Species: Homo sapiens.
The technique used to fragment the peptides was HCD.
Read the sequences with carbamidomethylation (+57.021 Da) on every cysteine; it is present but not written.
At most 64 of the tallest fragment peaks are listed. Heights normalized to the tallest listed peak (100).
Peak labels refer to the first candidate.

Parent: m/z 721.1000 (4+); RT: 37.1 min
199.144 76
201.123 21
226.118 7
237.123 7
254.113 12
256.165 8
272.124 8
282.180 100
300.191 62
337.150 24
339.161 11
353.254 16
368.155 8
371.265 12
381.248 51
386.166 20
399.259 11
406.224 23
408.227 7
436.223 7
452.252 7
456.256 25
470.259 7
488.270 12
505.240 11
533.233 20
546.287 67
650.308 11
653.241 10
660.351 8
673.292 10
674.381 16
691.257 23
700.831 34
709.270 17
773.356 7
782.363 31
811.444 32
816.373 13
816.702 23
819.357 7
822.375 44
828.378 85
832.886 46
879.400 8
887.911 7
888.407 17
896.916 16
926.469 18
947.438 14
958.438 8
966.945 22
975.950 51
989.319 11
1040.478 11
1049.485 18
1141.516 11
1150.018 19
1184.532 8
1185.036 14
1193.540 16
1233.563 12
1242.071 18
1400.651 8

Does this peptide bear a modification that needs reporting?
No.

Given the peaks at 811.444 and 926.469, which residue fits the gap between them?
Here the gap is 115.025, a match for aspartate (D) with its residue mass of 115.027.

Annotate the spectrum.
282.180 [b3-H2O]; 828.378 [y22³⁺]; 199.144 [b2]; 546.287 [y5]; 300.191 [b3]; 975.950 [y17²⁺]; 381.248 [b4-H2O]; 832.886 [y14²⁺]; 700.831 [y12²⁺]; 811.444 [y7]; 782.363 [y13²⁺]; 406.224 [y7²⁺]; 966.945 [y17-H2O²⁺]; 201.123 [int(VT)]; 386.166 [int(PSSN)]; 533.233 [int(PSSNF)]; 1150.018 [y20²⁺]; 926.469 [y8]; 1242.071 [y22²⁺]; 1049.485 [y18²⁺]; 888.407 [y15-NH3²⁺]; 674.381 [y6]; 1193.540 [y21²⁺]; 896.916 [y15²⁺]; 947.438 [y16²⁺]; 1185.036 [y21-H2O²⁺ 13C]; 254.113 [int(PSS-H2O)]; 371.265 [a4]; 399.259 [b4]; 1040.478 [y18-H2O²⁺]; 1141.516 [y20-NH3²⁺]; 650.308 [y11²⁺]; 1184.532 [y21-H2O²⁺]; 1400.651 [y12]; 272.124 [int(PSS)]; 887.911 [y15-H2O²⁺]; 773.356 [y13-H2O²⁺]

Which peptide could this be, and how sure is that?
#1 VVTVPSSNFGTQTYTCNVDHKPSNTK	99%

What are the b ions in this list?
b2, b3 and b4.